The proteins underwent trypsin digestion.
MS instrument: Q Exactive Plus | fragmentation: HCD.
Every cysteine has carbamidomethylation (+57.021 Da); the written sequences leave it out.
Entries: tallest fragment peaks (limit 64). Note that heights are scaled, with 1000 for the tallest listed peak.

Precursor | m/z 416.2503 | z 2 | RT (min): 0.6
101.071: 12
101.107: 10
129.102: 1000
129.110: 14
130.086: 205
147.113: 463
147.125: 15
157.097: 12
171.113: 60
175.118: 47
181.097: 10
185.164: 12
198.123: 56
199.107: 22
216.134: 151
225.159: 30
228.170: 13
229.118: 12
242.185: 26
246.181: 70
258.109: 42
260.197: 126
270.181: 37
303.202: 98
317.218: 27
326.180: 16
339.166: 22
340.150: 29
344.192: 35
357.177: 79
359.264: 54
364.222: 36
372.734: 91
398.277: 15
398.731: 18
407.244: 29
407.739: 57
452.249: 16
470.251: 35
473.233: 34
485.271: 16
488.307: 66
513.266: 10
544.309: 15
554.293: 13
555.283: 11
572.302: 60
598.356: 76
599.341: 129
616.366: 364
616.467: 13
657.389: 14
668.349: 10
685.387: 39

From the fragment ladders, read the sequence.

With m/z 416.2503 and charge 2+, the precursor has a neutral mass of 830.486 Da.

With water plus a proton (19.018) as the starting point, the y ladder from the C-terminus reads:
y1 147.113: +128.095 = K
y2 260.197: +113.084 = L/I
y3 359.264: +99.067 = V
y4 488.307: +129.043 = E
y5 616.366: +128.059 = Q
MH+ - last y ion: 215.13 = a gap consistent with K + S

With a proton (1.007) as the starting point, the b ladder from the N-terminus reads:
b2 216.134: +215.127 = a gap consistent with K + S
b3 344.192: +128.058 = Q
b4 473.233: +129.041 = E
b5 572.302: +99.069 = V
b6 685.387: +113.085 = L/I
Last b -> MH+ - H2O (whole peptide): 128.10 = K

Combined: [gap 215.127]QEVLK. These steps give only the mass of each gap. Any L could be I.

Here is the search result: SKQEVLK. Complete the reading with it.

215.127 = SK (calculated 215.127)
Peptide mass: 830.486 Da (calculated).

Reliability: 99%
Fragment matches:
  147.113 y1
  260.197 y2
  359.264 y3
  488.307 y4
  616.366 y5
  372.734 y6++
  216.134 b2
  344.192 b3
  473.233 b4
  572.302 b5
  685.387 b6
  129.102 y1-H2O
  130.086 y1-NH3
  242.185 y2-H2O
  598.356 y5-H2O
  599.341 y5-NH3
  364.222 y6-NH3++
  198.123 b2-H2O
  199.107 b2-NH3
  326.180 b3-H2O
  554.293 b5-H2O
  544.309 a5
  657.389 a6
  407.244 prec-H2O++
  407.739 prec-NH3++
  229.118 internal-EV
  258.109 internal-QE
  339.166 internal-QEV-H2O
  357.177 internal-QEV
  485.271 internal-KQEV
  101.071 Imm-Q
  101.107 Imm-K